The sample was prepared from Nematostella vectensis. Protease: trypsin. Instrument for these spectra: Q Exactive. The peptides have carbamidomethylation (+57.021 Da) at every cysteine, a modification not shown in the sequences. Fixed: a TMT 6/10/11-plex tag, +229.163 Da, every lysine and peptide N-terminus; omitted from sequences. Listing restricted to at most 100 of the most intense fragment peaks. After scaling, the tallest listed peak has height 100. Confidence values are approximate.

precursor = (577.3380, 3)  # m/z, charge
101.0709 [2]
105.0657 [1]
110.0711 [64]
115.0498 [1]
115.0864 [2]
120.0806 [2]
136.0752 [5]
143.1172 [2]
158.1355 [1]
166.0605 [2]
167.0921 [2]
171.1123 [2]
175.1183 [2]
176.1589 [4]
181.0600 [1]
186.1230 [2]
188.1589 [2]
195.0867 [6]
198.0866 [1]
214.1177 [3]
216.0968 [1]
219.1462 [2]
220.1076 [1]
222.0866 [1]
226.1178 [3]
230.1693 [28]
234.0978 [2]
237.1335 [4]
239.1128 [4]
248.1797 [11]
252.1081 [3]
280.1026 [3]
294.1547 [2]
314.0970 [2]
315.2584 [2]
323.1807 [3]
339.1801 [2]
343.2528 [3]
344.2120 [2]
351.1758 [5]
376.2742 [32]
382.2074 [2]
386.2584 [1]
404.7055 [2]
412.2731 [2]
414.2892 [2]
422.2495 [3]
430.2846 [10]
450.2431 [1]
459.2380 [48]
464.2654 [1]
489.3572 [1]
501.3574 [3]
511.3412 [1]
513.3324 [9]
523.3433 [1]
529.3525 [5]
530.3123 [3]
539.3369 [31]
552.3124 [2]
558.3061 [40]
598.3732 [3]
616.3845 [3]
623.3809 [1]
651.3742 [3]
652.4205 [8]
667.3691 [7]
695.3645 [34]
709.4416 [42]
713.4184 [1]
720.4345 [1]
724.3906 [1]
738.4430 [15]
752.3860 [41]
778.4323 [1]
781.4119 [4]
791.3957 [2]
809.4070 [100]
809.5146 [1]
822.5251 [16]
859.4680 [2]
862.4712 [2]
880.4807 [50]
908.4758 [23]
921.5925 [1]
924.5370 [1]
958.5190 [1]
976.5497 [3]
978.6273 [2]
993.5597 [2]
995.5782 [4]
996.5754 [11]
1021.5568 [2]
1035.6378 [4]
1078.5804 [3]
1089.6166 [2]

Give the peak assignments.
- y1+ +K, 376.2742
- y2+ +Y, 539.3369
- y3+ +L, 652.4205
- y4+ +G, 709.4416
- y5+ +I, 822.5251
- y6+ +V, 921.5925
- y8+ +GG, 1035.6378
- b1+ +N, 344.2120
- b2+ +D, 459.2380
- b3+ +V, 558.3061
- b4+ +H, 695.3645
- b5+ +G, 752.3860
- b6+ +G, 809.4070
- b7+ +V, 908.4758
- b8+ +I, 1021.5568
- b9+ +G, 1078.5804
- b4-H2O++, 339.1801
- b6-H2O+, 791.3957
- a3+, 530.3123
- a4+, 667.3691
- a5+, 724.3906
- a6+, 781.4119
- a7+, 880.4807
- a8+, 993.5597
- int GG, 115.0498
- int IG-CO, 143.1172
- int HG-CO, 167.0921
- int IG, 171.1123
- int HG, 195.0867
- int GGV, 214.1177
- int VH, 237.1335
- int HGG, 252.1081
- int VHG, 294.1547
- int VHGG, 351.1758
- immonium H, 110.0711
- immonium Y, 136.0752
- whole tag, 230.1693

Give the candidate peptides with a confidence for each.
  NDVHGGVIGLYK	near certain, 99%

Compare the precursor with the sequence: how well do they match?
theoretical_mz=577.3382; error=-0.4 ppm.